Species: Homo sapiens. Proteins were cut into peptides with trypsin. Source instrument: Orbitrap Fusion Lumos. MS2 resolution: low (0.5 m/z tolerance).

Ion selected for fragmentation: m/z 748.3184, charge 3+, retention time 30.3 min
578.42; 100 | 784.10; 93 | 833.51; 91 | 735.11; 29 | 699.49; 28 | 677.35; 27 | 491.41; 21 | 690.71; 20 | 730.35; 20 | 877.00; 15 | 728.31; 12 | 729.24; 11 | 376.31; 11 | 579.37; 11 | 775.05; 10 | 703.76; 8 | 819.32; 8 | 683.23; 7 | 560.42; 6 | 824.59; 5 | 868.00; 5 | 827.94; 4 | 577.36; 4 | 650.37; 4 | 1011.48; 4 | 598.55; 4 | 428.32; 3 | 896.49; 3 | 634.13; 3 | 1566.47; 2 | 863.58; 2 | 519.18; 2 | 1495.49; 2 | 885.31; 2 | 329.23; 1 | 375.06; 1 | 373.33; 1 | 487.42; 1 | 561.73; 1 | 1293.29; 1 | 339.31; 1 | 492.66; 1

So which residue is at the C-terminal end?
It is lysine (K).

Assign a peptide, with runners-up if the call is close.
[TMT6plex]-VVS[Phospho]DADDS[Phospho]DSDAVSDK[TMT6plex]
Match probability: 85%
Competing matches: [TMT6plex]-VVS[Phospho]DADDSDS[Phospho]DAVSDK[TMT6plex] (15%)
Too few site-determining ions to place the modification firmly.

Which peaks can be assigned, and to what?
b1 329.23 | y1 376.31 | b2 428.32 | y2 491.41 | y3-H2O 560.42 | b3-H2O 577.36 | y3 578.42 | y3 iso1 579.37 | b9-H3PO4++ 598.55 | y4 677.35 | b10++ 690.71 | b11-H3PO4++ 699.49 | b12-H3PO4++ 735.11 | b12-H2O++ 775.05 | b12++ 784.10 | b14-H3PO4++ 827.94 | b13++ 833.51 | y6 863.58 | b14-H2O++ 868.00 | b14++ 877.00 | b6 896.49 | b7 1011.48 | b11 1495.49 | b12 1566.47

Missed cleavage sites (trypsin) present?
No site was missed.

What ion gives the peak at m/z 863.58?
Ion: y6. m/z: 863.58. Corresponds to the last 6 residues (DAVSDK), charge 1+.

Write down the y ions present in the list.
y1, y2, y3, y4 and y6.

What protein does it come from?
Protein IWS1 homolog (IWS1, Q96ST2), residues 413 to 428.